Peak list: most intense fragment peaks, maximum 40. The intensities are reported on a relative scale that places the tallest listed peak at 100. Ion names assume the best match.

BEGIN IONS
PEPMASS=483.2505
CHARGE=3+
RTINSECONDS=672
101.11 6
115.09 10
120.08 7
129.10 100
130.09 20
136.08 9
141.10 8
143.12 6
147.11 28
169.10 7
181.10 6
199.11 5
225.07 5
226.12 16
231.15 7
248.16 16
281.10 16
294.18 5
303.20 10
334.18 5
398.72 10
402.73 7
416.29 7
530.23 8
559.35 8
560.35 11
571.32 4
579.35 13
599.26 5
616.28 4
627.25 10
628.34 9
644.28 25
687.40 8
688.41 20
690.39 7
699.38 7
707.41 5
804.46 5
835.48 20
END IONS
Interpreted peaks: 147.11 y1, 303.20 y3, 416.29 y4, 579.35 y5, 707.41 y6, 804.46 y7, 402.73 y7 2+, 530.23 b5, 644.28 b6, 129.10 y1-H2O, 130.09 y1-NH3, 690.39 y6-NH3, 627.25 b6-NH3, 616.28 a6, 334.18 internal YLG, 101.11 imm K, 136.08 imm Y
Likeliest peptide: NGRDSNPQYLGVK (secure)
Calculated mass: 1446.7215 Da; Mass error: +5.6 ppm; From protein: Large ribosomal subunit protein bL27 (rpmA, A0A0K2G8Y6); Location: 12-24; Protein's organism: Nitrospira moscoviensis; Precursor neutral mass: 1446.730 Da; Order not shown by the fragments: N1-S5, G11-V12

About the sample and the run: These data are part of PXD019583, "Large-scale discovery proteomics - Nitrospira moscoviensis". Sample: Nitrospira moscoviensis. The sample: strain: M-1; genome: NZ_CP011801.1; material: cells; medium: NOB mineral salts medium with nitrite; setting: membrane bioreactor, steady state; extract: membrane protein fraction (DDM solubilised). Proteolysis was carried out with trypsin. Acquired on Q Exactive.